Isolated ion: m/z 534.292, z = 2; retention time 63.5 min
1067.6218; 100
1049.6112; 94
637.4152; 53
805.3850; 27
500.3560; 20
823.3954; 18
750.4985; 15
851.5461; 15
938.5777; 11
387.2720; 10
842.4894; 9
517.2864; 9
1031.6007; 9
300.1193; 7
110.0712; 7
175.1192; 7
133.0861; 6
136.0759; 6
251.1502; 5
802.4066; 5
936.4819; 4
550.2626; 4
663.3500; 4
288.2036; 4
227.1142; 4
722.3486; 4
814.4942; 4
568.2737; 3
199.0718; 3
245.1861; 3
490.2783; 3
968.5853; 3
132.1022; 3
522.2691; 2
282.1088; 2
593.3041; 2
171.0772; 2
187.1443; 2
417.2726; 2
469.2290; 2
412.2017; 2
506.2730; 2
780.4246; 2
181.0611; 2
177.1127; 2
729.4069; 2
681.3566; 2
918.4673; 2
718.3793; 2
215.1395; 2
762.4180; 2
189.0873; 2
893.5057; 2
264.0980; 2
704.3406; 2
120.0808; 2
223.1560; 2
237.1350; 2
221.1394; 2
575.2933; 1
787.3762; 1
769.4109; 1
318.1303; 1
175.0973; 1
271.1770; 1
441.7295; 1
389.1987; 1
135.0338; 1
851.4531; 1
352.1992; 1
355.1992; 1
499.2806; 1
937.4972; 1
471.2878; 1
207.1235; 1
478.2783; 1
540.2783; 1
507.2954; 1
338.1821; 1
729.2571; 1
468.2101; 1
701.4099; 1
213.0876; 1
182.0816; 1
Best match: IHSPASETLL
Confidence: 0.99
Modifications: none
Elemental formula: C47H78N12O16
Theoretical neutral mass: 1066.5659 Da
Explained intensity: 15%
Bonds covered: 7 of 9
Species: Homo sapiens
Order not shown by the fragments: I1-H2, P4-A5
Interpreted peaks:
ion	m/z
H immonium	110.0712
y1	132.1022
a2	223.1560
y2	245.1861
b2	251.1502
b3	338.1821
b8++	412.2017
a5	478.2783
b5	506.2730
b6-H2O	575.2933
b6	593.3041
b7-H2O	704.3406
b7	722.3486
b8-H2O	805.3850
b8	823.3954
b9-H2O	918.4673
b9	936.4819

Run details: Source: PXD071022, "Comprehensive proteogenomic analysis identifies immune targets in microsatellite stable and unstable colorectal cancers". Source organism: Homo sapiens. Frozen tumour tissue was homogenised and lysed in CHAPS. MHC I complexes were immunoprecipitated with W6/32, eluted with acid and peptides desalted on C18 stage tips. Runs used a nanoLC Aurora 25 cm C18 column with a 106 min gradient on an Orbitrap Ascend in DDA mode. No protease digestion was performed before the peptides were measured. Measurements were performed with Orbitrap Ascend as the instrument.